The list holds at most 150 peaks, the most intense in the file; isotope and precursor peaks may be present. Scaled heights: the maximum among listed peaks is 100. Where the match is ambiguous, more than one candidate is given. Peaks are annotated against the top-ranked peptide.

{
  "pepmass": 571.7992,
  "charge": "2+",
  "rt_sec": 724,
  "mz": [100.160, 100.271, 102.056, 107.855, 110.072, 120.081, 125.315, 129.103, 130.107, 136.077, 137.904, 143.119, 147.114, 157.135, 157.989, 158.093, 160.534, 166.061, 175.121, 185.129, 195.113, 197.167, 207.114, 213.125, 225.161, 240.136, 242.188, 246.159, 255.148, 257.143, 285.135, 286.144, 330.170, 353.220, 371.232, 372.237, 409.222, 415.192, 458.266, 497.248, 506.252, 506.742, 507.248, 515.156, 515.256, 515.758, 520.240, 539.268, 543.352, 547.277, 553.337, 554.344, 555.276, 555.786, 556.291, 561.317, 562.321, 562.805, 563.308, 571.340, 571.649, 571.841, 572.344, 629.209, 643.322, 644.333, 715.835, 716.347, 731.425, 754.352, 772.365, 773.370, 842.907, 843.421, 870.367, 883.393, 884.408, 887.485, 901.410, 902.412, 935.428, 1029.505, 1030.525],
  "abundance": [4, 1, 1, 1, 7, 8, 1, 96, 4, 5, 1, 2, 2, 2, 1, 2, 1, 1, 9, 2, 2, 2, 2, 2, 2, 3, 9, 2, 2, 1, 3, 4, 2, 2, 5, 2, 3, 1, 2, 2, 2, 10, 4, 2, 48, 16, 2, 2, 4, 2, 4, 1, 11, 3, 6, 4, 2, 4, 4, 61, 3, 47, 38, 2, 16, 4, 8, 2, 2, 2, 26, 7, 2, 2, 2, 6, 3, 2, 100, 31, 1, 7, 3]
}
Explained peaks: y1 (175.121), y2 (246.159), y3 (409.222), y4 (556.291), y5 (643.322), y6 (772.365), y7 (901.410), y8 (1029.505), y8^2+ (515.256), b2 (242.188), b3 (371.232), y1-NH3 (158.093), y4-NH3 (539.268), y6-H2O (754.352), y7-H2O (883.393), y8-H2O^2+ (506.252), y8-NH3^2+ (506.742), b2-NH3 (225.161), b3-H2O (353.220), Imm-E (102.056), Imm-F (120.081), Imm-Y (136.077), b3 isotope (372.237), y8-NH3^2+ isotope (507.248), y8^2+ isotope (515.758), y6 isotope (773.370), y7 isotope (902.412)
Interpretation: IKEESFYAR - secure
Theoretical neutral mass: 1141.5768 Da
Precursor mass error: +6.2 ppm
Bonds covered: 8 of 8
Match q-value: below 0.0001
Protein match: DNA topoisomerase 3 (topB, A0A8S0VX17)
Location: 411-419
Organism: Acididesulfobacillus acetoxydans
Neutral mass: 1141.584 Da

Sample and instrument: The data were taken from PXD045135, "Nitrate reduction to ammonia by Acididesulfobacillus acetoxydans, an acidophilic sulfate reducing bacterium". Sample source (organism): Acididesulfobacillus acetoxydans. Sample conditions: strain: DSM 29876; material: cells; medium: anoxic basal medium with glycerol and yeast extract; time: mid-exponential phase; treatment: nitrate as electron acceptor (20 mM nitrate). Digestion of the proteins employed trypsin. Spectra from Orbitrap Exploris 480, fragmentation method HCD.